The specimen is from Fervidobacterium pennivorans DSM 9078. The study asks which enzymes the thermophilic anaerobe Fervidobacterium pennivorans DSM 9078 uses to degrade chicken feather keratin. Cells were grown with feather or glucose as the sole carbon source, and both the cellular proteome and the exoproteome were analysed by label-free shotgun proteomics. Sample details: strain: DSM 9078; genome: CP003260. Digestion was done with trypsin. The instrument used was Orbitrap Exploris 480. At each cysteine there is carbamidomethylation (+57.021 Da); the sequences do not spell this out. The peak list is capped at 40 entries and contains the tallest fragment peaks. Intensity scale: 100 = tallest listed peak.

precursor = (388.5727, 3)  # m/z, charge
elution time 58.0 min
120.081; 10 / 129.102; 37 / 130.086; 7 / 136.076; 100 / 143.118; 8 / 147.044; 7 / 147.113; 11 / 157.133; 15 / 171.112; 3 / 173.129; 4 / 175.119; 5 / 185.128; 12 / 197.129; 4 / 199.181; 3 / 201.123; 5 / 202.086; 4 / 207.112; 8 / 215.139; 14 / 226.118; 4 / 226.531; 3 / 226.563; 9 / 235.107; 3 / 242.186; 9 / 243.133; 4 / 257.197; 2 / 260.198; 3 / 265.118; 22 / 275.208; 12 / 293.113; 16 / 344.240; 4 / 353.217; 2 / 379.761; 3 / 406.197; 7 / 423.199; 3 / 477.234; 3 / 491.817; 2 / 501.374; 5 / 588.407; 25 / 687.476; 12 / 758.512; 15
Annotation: 147.113 -> y1 +K, 275.208 -> y2 +K, 501.374 -> y4 +LL, 588.407 -> y5 +S, 687.476 -> y6 +V, 344.240 -> y6++, 758.512 -> y7 +A, 379.761 -> y7++, 293.113 -> b2 +YQ[Deamidated], 406.197 -> b3 +L, 477.234 -> b4 +A, 129.102 -> y1-H2O, 130.086 -> y1-NH3, 257.197 -> y2-H2O, 491.817 -> y9-H2O++, 265.118 -> a2, 143.118 -> internal AV-CO, 157.133 -> internal LA-CO, 171.112 -> internal AV, 173.129 -> internal SL-CO, 185.128 -> internal LA, 201.123 -> internal SL, 215.139 -> internal Q[Deamidated]L-CO, 242.186 -> internal LK, 243.133 -> internal Q[Deamidated]L, 136.076 -> imm(Y)
Candidate: YQ[Deamidated]LAVSLLKK
Assignment confidence: confident
Also possible: none close
Formula: C55H94N12O15
Theoretical neutral mass: 1162.6962 Da
Mass error: +0.1 ppm
Intensity explained: 84%
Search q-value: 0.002
Source protein: ABC-type dipeptide transport system, periplasmic component (Ferpe_1462, H9UDD8)
Residues: 392-401
Organism: Fervidobacterium pennivorans
Measured neutral mass: 1162.696 Da